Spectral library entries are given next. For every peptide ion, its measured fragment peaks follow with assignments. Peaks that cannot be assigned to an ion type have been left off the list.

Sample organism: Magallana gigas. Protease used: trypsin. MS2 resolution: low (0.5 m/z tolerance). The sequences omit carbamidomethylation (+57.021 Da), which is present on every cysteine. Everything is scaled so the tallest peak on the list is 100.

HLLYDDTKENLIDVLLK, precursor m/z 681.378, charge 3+
464.30	23	y8++
509.30	36	b4-H2O
527.32	18	b4
643.54	35	y11++
671.66	100	b11++
757.40	14	b6
839.91	15	y14++
896.60	37	y15++
927.59	21	y8
928.64	7	y8 isotope
948.46	14	b16++
1056.56	7	y9
ID confidence: 0.99